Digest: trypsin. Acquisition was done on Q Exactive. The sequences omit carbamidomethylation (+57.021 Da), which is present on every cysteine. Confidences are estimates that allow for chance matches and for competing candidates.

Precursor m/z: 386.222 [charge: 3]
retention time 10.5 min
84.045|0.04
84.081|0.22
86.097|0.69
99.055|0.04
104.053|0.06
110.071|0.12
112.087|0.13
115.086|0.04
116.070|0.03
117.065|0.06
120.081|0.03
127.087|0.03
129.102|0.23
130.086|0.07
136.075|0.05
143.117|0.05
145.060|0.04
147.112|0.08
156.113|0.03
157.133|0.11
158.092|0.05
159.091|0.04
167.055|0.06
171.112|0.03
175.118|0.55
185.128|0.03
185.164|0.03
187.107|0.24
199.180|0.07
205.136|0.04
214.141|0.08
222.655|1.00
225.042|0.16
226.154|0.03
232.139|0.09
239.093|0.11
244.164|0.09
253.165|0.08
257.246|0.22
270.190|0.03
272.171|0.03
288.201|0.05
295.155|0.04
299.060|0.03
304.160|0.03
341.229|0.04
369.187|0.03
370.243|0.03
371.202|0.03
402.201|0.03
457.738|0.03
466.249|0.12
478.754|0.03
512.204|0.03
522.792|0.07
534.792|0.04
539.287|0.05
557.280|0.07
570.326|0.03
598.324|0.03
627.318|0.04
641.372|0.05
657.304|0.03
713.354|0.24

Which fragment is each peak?
y1 +R	175.118
y3²⁺ +LR	222.655
b2 +AL	185.128
b3 +R	341.229
b5 +QE	598.324
b6 +D	713.354
y1-NH3	158.092
y3-NH3²⁺	214.141
y8-NH3²⁺	534.792
a2	157.133
int. LR	270.190
Imm-E-H2O	84.045
Imm-L/I	86.097
Imm-R-NH3	112.087

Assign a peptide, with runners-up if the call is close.
#1 ALRQEDLRR | fairly confident

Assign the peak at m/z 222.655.
The identity of the m/z 222.655 peak is y3²⁺: the last 3 residues (LRR), charge 2+.

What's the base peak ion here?
The m/z 222.655 peak is y3²⁺, meaning the last 3 residues (LRR), charge 2+.